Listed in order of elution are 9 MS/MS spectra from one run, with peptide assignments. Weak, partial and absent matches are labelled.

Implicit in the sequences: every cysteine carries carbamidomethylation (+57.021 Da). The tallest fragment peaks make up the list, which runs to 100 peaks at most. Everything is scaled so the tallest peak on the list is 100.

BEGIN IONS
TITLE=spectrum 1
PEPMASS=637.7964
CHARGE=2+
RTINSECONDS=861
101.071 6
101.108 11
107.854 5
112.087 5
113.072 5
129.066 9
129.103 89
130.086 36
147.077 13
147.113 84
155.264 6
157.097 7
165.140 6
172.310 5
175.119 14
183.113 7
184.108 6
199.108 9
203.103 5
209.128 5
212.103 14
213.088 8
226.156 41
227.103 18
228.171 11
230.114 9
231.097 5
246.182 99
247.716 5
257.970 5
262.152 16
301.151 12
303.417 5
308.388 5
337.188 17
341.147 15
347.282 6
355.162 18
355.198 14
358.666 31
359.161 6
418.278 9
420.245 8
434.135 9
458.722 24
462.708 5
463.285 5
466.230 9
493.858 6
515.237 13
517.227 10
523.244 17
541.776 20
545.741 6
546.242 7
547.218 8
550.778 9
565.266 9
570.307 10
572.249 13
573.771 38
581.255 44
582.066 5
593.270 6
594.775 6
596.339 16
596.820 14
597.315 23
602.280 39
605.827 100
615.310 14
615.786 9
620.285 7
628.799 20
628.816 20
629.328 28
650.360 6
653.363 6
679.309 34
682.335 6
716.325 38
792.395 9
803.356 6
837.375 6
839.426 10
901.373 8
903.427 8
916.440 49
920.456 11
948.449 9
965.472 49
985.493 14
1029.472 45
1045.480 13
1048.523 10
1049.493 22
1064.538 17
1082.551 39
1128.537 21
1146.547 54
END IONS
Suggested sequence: no reliable match
Part of the spectrum fits: KPEQLGM[Oxidation]NDVK (2+, m/z 637.82): y1 (147.113); b2 (226.156); y2 (246.182); b3 (355.198); b5 (596.339); b6 (653.363); y6 (679.309); y7 (792.395); y8 (920.456); b9 (1029.472); y9 (1049.493); b10 (1128.537); y10 (1146.547)

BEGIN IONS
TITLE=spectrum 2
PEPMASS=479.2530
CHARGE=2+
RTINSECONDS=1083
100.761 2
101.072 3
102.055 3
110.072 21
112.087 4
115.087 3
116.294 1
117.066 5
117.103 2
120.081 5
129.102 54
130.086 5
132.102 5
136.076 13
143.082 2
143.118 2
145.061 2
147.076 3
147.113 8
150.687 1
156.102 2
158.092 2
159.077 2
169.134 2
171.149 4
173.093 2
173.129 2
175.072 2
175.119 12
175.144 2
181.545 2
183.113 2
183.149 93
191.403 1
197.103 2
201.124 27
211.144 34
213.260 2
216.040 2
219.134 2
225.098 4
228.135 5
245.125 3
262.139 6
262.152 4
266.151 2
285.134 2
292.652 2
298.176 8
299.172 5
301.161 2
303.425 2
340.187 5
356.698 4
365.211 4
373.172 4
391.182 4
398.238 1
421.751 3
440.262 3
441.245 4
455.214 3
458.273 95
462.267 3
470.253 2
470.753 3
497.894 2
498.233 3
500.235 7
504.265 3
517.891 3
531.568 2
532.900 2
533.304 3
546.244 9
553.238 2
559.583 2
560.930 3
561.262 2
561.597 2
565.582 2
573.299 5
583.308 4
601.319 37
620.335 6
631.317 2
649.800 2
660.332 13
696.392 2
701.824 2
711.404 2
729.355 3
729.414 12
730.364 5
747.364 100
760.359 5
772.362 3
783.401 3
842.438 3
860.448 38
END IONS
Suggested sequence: unassigned

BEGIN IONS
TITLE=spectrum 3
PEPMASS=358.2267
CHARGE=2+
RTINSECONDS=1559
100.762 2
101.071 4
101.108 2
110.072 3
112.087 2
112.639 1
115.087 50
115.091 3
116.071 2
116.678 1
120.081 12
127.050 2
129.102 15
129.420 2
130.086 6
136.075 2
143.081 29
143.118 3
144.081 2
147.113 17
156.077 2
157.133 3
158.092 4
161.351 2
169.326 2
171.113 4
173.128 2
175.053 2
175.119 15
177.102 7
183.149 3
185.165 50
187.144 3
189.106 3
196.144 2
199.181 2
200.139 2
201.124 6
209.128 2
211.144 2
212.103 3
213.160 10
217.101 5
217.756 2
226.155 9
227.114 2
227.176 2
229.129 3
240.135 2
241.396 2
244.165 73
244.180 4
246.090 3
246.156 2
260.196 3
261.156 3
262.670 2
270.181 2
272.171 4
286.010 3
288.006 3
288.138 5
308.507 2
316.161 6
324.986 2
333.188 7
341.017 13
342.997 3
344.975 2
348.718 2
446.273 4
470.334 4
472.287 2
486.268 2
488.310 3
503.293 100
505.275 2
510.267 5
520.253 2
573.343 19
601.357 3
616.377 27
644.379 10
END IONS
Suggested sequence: VLGLSAR 0.95
Monoisotopic mass: 714.4388 Da
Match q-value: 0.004
Order not fixed by the main ion series: none
Ion assignments: Imm-R-17 (112.087); y1-17 (158.092); y1 (175.119); a2 (185.165); b2 (213.160); y2-17 (229.129); y2 (246.156); b3 (270.181); y3-17 (316.161); y3 (333.188); y4 (446.273); y5-17 (486.268); y5 (503.293); y6 (616.377)

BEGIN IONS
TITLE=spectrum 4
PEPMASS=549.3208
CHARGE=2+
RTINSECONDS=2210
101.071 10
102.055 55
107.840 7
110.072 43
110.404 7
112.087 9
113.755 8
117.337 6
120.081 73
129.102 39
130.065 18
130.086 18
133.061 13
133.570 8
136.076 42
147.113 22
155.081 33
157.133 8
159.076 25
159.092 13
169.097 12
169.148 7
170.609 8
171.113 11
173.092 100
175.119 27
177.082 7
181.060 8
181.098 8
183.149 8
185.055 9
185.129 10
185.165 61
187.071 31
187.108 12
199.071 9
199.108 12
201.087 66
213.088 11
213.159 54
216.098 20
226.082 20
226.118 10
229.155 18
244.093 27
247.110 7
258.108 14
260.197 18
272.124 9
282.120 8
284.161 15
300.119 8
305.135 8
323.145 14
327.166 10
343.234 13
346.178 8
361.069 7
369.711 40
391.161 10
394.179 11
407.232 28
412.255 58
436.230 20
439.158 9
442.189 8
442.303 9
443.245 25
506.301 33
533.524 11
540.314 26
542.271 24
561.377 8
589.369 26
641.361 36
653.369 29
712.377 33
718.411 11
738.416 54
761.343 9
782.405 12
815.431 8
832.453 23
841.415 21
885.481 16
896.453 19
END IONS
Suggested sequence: IVFPTGAPPAK 0.90
Monoisotopic mass: 1096.6281 Da
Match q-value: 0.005
Order not fixed by the main ion series: I1-V2, G6-A7, P8-A10
Ion assignments: Imm-F (120.081); y1-18 (129.102); y1-17 (130.086); y1 (147.113); a2 (185.165); b2 (213.159); internal GAP (226.118); internal PTGA (327.166); internal FPT (346.178); y8^2 (369.711); y4 (412.255); y9^2 (443.245); y6 (540.314); y7 (641.361); y8 (738.416); y9 (885.481)

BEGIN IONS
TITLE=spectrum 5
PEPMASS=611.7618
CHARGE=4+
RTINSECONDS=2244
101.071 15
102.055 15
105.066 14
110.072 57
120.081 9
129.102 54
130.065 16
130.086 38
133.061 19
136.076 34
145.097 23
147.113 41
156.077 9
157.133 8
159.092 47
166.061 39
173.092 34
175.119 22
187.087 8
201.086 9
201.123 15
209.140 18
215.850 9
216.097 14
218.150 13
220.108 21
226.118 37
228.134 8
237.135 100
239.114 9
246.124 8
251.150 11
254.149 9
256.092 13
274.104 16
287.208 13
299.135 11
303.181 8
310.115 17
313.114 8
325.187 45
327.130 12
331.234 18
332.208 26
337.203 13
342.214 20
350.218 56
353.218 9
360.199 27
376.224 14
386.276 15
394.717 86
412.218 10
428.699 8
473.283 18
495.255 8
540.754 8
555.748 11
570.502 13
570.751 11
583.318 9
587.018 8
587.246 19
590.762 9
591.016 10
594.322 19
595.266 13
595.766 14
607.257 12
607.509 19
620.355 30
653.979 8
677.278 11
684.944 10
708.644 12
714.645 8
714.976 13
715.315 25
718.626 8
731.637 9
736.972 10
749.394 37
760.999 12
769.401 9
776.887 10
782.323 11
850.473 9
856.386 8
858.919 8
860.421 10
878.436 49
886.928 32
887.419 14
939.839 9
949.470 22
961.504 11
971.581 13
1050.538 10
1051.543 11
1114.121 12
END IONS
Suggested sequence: unknown

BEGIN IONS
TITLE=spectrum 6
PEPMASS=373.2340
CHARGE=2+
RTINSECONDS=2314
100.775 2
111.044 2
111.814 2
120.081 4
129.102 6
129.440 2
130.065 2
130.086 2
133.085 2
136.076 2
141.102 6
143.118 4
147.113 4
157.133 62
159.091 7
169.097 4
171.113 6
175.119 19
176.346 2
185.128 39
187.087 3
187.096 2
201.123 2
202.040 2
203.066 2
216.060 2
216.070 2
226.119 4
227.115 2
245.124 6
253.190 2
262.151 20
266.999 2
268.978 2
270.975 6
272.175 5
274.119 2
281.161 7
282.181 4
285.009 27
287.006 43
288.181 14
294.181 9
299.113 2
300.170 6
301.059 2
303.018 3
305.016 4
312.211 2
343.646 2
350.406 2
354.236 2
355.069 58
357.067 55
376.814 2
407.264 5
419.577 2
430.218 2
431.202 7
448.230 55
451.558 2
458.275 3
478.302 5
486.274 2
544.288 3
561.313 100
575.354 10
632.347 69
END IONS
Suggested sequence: IGPALFK 0.70; none of these 0.30
Ion assignments: Imm-F (120.081); y1-18 (129.102); y1-17 (130.086); a2 (143.118); y1 (147.113); b2 (171.113); y5^2 (288.181); y2 (294.181); y3 (407.264); y4 (478.302); y5 (575.354)

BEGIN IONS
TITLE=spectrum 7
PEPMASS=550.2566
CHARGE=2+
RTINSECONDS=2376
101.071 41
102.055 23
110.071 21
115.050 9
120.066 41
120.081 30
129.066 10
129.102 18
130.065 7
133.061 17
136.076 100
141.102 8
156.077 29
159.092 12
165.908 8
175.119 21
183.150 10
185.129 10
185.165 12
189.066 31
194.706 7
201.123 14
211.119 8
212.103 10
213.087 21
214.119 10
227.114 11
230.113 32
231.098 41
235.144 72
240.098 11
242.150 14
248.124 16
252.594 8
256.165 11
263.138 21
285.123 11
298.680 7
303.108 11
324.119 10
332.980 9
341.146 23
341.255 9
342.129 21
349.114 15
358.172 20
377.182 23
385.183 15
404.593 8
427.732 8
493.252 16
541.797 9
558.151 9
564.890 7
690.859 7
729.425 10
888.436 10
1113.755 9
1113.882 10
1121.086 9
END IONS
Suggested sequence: no peptide assigned

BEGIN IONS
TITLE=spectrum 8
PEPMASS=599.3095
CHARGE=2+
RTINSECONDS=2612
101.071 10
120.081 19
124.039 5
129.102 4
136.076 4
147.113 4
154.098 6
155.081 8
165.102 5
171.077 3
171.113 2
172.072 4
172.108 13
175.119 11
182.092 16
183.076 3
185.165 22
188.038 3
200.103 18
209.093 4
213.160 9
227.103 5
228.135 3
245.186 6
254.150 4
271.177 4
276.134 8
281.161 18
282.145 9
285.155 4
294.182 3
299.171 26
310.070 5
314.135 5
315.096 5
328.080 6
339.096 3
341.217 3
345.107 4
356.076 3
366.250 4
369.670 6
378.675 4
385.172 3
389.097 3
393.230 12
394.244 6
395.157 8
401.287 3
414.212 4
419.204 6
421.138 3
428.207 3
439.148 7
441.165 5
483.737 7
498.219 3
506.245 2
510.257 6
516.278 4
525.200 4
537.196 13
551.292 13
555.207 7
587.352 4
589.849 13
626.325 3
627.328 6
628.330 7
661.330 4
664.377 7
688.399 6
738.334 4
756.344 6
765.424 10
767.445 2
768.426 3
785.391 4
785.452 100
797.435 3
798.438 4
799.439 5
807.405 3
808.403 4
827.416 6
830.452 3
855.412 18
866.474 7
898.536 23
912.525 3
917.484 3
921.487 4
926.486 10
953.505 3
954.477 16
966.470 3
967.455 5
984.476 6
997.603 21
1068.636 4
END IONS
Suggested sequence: [Acetyl]-TTSTTLGGYVR 0.90
Monoisotopic mass: 1196.6037 Da
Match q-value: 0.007
Order not fixed by the main ion series: T1-T2, G7-V10
Ion assignments: Imm-Y (136.076); y1 (175.119); b2-18 (227.103); b3-18 (314.135); y5 (551.292); y6 (664.377); y7 (765.424); y8 (866.474); y9 (953.505)

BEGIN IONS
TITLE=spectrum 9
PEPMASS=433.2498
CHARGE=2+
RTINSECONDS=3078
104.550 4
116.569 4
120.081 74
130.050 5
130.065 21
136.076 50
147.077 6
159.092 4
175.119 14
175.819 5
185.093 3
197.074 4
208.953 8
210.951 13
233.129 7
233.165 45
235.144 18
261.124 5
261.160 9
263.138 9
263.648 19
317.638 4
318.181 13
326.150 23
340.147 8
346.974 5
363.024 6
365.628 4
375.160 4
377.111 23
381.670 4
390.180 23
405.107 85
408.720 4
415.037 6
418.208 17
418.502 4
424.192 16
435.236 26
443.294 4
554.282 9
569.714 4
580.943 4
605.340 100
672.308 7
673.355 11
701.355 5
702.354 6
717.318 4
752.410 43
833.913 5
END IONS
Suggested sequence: LFGLPYR 0.70; none of these 0.30
Ion assignments: Imm-F (120.081); Imm-Y (136.076); y1 (175.119); internal PY-28 (233.129); a2 (233.165); internal PY (261.124); b2 (261.160); b3 (318.181); y3-17 (418.208); y3 (435.236); y5 (605.340); y6 (752.410)

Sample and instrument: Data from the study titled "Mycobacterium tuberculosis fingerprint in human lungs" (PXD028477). Species listed for the study: Homo sapiens and Mycobacterium tuberculosis H37Rv. Recorded for this sample: material: exhaled breath condensate; extract: total protein, trypsin digest. enzyme=trypsin. Run on Q Exactive HF-X.